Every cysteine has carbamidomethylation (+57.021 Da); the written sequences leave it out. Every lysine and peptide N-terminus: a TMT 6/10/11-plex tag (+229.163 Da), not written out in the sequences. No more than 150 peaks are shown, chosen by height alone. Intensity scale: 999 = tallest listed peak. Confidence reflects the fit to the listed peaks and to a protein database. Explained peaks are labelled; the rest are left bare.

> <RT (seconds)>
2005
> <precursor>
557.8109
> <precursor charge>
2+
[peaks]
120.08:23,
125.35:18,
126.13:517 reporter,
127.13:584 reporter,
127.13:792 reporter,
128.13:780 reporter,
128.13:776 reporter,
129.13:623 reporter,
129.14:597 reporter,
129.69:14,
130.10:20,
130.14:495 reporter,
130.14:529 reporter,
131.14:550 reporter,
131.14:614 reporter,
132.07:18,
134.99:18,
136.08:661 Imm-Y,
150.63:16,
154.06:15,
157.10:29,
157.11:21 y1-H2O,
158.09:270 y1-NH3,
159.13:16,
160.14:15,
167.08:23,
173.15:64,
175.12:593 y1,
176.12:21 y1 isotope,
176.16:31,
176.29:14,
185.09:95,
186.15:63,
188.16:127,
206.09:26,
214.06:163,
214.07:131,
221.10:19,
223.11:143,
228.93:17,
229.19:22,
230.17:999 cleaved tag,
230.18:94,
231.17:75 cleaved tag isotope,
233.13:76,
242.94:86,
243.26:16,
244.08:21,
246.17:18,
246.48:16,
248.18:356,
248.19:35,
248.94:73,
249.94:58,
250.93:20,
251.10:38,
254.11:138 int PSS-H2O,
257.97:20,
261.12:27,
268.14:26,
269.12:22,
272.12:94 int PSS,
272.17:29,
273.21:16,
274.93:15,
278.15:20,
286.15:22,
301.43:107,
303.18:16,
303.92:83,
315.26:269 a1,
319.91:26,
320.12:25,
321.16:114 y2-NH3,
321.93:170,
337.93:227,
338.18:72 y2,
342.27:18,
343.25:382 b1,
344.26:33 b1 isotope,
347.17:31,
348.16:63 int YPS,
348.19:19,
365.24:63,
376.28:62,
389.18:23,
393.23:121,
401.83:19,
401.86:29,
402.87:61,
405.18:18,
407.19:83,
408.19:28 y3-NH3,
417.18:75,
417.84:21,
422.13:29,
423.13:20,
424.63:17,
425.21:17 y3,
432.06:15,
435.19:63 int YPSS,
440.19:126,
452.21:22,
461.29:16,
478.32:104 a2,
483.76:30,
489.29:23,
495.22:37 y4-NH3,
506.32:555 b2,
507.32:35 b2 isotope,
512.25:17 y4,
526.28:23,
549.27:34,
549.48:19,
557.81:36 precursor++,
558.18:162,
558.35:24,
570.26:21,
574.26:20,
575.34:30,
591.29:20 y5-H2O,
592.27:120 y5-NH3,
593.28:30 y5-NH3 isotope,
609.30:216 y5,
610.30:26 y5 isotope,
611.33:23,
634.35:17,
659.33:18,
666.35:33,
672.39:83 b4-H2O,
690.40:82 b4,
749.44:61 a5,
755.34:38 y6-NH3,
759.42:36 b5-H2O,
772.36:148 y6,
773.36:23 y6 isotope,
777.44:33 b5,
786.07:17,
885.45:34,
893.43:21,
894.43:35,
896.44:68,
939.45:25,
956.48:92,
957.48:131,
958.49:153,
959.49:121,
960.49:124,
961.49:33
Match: IYPSSYR [0.95]
Modified residues: only the fixed ones
Elemental formula: C49[13C]4H80N11[15N]O14
Calculated monoisotopic mass: 1113.6021 Da
Mass error: +4.6 ppm
Matched intensity: 71%
Source protein: 1-phosphatidylinositol 4,5-bisphosphate phosphodiesterase eta-2 (Plch2, A2AP18)
Location: 762-768
Order not fixed by the main ion series: none

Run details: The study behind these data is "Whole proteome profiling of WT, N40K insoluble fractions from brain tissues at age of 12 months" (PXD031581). Source organism: Mus musculus. Experimental condition: run type: fraction series; material: hippocampus; time: 12 months of age; extract: RIPA-insoluble fraction (8 M urea, 2% SDS); tmt mix: wild type and N40K transgenic; fraction: 15. Cleaved with trypsin. Peptides were fragmented with HCD and the spectra were recorded on Q Exactive HF.